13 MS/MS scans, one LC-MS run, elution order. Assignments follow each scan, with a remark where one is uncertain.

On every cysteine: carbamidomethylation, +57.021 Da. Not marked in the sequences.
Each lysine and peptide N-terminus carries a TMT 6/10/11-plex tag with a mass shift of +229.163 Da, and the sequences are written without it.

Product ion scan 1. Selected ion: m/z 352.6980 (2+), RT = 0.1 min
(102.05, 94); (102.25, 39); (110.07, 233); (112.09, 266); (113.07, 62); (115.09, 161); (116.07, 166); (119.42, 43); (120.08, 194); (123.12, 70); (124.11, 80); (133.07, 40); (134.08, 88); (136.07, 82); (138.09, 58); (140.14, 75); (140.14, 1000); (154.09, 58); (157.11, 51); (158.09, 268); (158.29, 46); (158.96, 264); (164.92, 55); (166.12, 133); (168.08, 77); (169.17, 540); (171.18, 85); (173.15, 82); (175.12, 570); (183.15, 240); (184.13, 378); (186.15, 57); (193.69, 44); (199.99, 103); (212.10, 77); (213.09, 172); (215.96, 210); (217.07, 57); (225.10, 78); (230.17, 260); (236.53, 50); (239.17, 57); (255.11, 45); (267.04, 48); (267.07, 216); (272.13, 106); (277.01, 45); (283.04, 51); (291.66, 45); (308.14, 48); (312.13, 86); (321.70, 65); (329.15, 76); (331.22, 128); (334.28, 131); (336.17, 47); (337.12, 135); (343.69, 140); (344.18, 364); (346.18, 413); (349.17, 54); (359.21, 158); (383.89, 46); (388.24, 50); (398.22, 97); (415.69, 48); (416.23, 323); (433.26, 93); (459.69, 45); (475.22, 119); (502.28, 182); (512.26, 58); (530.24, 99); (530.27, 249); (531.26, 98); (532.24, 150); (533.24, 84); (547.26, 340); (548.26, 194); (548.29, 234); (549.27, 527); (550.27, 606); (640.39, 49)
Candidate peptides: unknown

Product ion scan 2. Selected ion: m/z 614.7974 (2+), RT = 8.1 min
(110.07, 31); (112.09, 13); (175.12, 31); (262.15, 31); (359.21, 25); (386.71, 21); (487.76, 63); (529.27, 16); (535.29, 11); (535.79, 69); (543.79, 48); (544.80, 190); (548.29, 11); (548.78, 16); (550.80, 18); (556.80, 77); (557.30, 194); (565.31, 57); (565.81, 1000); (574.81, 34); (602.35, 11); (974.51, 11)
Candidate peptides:
  ESRPS(+79.97)STR (long shot, 20%)
  ESRPSS(+79.97)TR (long shot, 20%)
  ESRPSST(+79.97)R (long shot, 5%)
Ions assigned (best match): 112.09 (R-NH3 immonium); 175.12 (y1); 359.21 (b1); 386.71 (y7-H3PO4++); 529.27 (y5-H3PO4); 565.81 (precursor-H3PO4++); 602.35 (b3)

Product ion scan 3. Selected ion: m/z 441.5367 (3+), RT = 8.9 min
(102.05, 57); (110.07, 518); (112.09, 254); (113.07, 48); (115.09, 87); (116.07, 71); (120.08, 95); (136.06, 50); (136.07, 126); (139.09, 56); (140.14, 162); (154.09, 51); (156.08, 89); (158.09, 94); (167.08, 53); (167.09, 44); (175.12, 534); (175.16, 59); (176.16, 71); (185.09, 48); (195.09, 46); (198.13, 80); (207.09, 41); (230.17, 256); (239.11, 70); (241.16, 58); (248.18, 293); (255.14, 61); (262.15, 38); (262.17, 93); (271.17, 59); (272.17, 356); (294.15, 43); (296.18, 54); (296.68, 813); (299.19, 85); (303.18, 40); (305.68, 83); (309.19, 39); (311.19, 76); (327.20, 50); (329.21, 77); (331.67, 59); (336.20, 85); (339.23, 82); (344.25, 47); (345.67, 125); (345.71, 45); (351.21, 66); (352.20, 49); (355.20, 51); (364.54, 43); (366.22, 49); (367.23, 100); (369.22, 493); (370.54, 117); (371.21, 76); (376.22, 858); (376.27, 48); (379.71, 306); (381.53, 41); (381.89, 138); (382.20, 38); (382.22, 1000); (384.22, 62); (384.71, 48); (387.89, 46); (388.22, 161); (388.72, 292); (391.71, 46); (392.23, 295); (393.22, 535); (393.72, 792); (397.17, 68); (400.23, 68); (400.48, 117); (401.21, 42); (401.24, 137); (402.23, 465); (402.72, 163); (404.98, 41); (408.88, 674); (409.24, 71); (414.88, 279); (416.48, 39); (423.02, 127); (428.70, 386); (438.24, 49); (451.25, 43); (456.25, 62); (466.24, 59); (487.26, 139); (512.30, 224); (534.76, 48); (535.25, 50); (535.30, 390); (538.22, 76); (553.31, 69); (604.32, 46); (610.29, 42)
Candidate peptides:
  HRS(+79.97)PS(+79.97)PPR (very likely, 85%)
Elemental formula: C47[13C]4H86N17[15N]O19P2
Share of listed intensity explained: 35%
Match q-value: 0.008
Order not shown by the fragments: P4-S5
Ions assigned: 110.07 (H immonium); 112.09 (R-NH3 immonium); 158.09 (y1-NH3); 175.12 (y1); 230.17 (cleaved tag); 255.14 (y2-NH3); 262.17 (b2++); 272.17 (y2); 296.68 (b3-H3PO4++); 339.23 (a1); 345.67 (b3++); 351.21 (y3-H2O); 352.20 (y3-NH3); 367.23 (b1); 369.22 (y3); 408.88 (precursor-H3PO4+++); 428.70 (b5-H3PO4++); 438.24 (y4-H3PO4); 535.30 (y5-H3PO4)

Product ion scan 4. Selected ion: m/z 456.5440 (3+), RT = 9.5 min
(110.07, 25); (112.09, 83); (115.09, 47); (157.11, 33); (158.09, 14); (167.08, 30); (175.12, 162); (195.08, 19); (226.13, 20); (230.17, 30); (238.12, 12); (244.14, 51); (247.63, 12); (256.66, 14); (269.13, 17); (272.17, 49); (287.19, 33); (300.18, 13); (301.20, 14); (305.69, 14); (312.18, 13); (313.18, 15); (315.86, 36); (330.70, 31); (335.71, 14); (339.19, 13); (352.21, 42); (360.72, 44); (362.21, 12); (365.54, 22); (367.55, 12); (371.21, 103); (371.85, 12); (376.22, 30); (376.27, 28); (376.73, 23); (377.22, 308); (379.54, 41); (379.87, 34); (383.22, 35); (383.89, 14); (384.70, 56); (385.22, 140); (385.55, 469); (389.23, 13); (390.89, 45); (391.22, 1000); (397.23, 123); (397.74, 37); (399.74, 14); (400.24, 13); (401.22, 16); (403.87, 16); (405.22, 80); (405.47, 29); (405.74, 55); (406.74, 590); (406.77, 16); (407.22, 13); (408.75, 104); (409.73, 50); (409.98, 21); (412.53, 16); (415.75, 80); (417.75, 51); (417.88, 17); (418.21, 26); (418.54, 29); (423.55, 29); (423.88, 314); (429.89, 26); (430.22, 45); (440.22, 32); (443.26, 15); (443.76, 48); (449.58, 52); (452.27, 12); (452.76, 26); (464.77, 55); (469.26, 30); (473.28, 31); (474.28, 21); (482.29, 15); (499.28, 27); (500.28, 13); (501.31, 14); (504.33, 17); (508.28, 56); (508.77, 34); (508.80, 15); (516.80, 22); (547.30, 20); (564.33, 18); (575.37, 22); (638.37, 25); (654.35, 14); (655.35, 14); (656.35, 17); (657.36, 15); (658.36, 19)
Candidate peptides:
  GPYRS(+79.97)RS(+79.97)R (likely, 75%)
Ions assigned: 112.09 (R-NH3 immonium); 157.11 (y1-H2O); 158.09 (y1-NH3); 175.12 (y1); 230.17 (cleaved tag); 244.14 (y2-H3PO4); 287.19 (b1); 352.21 (b4++); 400.24 (y3-H3PO4); 423.88 (precursor-H3PO4+++); 464.77 (b6-H3PO4++); 547.30 (b3)

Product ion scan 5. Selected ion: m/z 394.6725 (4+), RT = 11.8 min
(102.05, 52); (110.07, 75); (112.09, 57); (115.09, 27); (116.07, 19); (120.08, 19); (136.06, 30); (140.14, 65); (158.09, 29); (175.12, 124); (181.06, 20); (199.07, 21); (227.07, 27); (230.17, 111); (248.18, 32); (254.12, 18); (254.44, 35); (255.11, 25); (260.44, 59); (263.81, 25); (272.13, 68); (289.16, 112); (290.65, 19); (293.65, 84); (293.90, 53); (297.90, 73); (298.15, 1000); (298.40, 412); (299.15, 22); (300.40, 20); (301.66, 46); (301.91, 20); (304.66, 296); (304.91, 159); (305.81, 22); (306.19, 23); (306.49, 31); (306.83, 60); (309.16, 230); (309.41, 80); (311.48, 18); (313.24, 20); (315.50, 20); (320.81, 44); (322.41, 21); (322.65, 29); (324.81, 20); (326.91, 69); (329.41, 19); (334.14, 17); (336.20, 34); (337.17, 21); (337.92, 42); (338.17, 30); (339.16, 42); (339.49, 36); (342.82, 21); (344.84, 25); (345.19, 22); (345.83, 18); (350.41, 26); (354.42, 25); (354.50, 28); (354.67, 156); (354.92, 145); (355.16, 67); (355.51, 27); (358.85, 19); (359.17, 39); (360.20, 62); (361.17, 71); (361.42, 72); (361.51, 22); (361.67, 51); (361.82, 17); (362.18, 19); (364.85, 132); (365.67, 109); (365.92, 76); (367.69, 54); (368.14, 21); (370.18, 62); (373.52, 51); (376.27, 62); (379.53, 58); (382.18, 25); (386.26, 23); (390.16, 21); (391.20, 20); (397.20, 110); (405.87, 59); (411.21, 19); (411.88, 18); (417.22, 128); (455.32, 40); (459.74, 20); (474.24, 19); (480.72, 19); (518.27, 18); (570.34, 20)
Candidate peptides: unassigned

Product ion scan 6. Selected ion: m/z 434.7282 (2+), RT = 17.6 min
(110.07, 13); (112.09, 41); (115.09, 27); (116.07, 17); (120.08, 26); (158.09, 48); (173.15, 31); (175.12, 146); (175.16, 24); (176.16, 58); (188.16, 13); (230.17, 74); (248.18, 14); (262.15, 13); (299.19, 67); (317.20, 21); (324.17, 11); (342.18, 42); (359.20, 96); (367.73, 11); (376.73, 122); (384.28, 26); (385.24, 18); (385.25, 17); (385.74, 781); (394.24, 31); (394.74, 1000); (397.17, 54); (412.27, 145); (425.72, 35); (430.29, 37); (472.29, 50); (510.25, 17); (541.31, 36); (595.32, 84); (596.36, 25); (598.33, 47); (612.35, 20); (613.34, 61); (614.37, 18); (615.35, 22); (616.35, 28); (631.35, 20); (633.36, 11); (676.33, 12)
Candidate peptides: unassigned

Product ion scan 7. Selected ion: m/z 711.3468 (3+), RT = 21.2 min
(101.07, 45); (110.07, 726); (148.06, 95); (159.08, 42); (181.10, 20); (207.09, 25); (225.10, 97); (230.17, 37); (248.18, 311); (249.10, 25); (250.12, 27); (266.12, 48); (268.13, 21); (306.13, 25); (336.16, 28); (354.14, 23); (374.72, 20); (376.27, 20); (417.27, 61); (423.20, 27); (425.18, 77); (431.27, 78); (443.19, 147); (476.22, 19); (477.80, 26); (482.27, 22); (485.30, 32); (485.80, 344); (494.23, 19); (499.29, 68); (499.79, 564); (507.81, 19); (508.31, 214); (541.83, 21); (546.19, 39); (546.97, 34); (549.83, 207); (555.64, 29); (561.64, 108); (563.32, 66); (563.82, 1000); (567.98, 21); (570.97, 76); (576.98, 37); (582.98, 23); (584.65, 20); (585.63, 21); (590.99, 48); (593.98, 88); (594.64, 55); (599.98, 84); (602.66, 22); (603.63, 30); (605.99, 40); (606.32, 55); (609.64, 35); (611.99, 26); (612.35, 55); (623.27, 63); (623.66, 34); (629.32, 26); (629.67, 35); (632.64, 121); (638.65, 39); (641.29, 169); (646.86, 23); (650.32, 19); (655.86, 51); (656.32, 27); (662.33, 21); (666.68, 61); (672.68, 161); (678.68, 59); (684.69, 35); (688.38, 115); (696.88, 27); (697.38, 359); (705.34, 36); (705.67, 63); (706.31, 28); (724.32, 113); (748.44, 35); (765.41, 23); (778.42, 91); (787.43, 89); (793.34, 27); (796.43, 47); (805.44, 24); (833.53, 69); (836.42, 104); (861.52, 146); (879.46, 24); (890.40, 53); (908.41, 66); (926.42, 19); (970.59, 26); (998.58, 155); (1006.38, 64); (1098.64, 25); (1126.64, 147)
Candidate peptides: none found

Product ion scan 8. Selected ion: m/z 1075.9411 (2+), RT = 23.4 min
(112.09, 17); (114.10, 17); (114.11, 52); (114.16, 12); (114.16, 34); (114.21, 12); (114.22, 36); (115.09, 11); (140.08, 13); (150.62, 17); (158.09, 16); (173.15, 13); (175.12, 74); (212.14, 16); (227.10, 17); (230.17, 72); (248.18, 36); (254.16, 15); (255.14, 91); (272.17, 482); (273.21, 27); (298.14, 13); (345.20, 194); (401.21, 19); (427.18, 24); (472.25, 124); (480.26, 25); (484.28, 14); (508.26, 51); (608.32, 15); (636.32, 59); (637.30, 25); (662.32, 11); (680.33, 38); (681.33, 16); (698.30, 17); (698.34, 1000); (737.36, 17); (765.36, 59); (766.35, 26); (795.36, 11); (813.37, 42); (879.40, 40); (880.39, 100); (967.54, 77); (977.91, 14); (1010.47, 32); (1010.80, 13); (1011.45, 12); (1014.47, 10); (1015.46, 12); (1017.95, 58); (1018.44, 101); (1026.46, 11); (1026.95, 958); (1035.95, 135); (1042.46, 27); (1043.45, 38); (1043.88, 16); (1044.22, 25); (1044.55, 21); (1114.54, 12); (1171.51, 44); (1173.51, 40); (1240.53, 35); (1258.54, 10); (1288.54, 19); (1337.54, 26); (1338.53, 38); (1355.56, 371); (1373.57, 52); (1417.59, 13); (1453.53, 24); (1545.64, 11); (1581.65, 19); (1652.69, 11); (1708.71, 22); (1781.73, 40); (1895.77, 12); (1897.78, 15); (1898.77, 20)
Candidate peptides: none found

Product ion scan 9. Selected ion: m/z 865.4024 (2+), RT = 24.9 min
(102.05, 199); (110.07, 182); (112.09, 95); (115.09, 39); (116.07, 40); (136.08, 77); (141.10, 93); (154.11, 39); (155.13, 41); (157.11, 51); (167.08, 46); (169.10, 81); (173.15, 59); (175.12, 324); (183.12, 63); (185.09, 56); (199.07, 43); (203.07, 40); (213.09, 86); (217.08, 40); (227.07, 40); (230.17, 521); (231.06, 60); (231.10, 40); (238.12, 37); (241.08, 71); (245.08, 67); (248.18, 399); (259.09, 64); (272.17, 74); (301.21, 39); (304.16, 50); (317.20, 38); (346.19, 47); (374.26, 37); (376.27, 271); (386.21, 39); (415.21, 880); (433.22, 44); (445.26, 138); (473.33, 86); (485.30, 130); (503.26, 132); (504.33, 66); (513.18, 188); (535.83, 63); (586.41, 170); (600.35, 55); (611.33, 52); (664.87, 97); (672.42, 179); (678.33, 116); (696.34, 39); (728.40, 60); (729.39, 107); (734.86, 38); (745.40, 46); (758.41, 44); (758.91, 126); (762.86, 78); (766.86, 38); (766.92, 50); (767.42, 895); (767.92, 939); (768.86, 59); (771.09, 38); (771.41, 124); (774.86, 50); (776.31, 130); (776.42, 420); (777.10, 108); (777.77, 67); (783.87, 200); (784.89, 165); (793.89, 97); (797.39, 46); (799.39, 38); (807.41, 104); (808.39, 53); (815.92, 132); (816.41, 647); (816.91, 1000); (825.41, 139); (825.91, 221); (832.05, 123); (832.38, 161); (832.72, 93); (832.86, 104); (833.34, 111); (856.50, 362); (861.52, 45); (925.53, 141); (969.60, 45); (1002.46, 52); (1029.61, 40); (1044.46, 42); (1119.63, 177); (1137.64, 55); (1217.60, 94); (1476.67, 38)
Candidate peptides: not identified

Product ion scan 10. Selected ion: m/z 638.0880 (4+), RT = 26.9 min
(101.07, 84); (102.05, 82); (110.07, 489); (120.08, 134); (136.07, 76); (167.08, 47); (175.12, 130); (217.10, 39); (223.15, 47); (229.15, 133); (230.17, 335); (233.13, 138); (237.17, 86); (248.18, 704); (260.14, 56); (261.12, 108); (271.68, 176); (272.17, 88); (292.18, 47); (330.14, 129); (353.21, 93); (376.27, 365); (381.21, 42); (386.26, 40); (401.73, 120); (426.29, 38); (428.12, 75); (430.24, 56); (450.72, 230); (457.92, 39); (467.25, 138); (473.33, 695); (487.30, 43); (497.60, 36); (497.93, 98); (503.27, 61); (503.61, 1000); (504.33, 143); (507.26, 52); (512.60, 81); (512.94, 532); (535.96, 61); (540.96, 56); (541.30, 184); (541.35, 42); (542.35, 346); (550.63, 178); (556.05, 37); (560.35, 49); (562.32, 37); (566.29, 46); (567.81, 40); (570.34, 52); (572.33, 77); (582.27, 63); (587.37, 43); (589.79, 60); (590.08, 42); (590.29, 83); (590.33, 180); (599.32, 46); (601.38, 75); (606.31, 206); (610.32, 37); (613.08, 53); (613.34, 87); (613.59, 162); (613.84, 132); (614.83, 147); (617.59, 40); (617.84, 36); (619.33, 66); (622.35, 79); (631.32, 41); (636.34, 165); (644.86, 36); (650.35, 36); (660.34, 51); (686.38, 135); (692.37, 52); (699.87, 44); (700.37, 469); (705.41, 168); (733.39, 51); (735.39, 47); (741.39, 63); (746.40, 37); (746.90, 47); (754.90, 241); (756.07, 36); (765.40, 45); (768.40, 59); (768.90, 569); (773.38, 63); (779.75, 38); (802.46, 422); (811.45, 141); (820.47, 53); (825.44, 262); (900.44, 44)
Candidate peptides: not identified

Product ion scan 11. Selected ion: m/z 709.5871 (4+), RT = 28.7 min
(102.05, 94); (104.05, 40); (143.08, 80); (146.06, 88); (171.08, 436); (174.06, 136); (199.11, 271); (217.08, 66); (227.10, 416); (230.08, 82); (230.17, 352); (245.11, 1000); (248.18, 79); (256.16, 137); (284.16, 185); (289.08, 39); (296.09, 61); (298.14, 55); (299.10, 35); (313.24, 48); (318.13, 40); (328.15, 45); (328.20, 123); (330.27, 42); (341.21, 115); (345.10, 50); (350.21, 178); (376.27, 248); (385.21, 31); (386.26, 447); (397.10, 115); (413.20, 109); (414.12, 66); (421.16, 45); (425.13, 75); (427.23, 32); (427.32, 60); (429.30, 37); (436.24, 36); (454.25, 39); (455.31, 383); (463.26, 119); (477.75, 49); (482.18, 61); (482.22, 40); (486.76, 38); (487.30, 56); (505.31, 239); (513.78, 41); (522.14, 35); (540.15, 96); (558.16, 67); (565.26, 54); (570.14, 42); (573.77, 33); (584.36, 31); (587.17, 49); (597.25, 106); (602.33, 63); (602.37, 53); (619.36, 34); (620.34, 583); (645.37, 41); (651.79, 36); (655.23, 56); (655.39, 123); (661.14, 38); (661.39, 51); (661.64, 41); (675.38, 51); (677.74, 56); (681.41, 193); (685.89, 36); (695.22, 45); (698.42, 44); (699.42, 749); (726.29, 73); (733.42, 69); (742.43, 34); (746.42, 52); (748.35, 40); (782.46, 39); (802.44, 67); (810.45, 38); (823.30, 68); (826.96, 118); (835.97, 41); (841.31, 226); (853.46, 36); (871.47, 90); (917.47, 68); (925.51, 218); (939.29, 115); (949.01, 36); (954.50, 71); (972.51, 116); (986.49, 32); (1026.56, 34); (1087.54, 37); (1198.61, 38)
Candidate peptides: unknown

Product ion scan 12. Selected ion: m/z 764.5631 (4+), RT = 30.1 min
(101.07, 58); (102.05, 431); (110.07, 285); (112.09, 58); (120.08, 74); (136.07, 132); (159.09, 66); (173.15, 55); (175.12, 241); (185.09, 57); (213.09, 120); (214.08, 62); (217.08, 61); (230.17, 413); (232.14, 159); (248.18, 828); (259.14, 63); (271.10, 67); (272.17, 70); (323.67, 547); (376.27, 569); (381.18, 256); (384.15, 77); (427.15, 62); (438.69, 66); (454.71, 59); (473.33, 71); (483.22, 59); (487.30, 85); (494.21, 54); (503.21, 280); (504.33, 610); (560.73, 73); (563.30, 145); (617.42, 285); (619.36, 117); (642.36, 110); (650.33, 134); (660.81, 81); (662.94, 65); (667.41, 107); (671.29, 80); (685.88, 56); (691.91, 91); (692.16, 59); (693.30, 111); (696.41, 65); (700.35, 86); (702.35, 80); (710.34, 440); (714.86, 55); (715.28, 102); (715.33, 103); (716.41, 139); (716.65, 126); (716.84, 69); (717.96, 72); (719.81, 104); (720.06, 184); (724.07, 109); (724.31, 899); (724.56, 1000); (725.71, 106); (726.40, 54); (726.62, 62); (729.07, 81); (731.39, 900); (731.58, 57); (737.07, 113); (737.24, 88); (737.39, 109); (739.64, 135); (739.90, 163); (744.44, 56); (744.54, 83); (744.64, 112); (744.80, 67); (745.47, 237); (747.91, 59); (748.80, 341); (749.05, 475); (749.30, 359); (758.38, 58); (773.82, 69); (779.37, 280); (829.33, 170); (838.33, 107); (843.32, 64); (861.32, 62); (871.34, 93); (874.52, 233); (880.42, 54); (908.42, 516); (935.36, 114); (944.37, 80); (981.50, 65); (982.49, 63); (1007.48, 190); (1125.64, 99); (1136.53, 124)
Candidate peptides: unidentified

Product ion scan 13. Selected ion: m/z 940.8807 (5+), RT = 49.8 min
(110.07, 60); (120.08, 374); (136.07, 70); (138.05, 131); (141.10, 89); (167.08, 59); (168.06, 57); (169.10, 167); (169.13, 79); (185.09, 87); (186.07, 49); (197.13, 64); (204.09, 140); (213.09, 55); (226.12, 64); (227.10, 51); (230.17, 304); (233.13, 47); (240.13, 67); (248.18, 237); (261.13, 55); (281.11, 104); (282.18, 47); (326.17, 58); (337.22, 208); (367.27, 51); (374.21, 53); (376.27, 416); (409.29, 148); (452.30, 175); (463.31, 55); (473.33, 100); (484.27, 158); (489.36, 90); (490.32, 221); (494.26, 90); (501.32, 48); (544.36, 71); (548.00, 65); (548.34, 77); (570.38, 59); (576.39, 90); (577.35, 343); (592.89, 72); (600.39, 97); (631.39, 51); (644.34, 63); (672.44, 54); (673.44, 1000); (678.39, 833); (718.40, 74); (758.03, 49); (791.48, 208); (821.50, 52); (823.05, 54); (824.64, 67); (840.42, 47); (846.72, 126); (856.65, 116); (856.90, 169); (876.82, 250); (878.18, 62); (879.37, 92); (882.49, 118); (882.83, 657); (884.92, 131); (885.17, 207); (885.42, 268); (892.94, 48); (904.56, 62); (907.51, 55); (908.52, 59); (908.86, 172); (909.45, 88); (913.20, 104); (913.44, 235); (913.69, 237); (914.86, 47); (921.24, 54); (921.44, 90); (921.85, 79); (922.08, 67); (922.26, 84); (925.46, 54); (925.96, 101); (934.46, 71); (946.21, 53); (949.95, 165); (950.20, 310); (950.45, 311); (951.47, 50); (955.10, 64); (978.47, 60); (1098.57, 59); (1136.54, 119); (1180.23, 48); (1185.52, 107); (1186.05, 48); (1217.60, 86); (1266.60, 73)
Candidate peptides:
  GQS(+79.97)PSGSQGSDKDSHLQQMDKVNDELLM(+15.99)LITSNK (toss-up, 40%)
  GQS(+79.97)PSGSQGSDKDSHLQQM(+15.99)DKVNDELLMLITSNK (long shot, 15%)
Ions assigned (best match): 110.07 (H immonium); 230.17 (cleaved tag); 376.27 (y1); 484.27 (b3-H3PO4); 490.32 (y2); 577.35 (y3); 678.39 (y4); 791.48 (y5); 904.56 (y6)

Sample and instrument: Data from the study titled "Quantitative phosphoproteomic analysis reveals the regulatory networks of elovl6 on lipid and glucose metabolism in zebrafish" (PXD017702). The specimen is from Danio rerio. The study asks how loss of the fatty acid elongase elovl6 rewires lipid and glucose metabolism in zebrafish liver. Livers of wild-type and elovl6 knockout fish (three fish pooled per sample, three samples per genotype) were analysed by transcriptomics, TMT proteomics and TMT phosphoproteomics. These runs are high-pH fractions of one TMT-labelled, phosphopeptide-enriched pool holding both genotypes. The enzyme used for digestion was trypsin. Acquisition: HCD on Q Exactive Plus.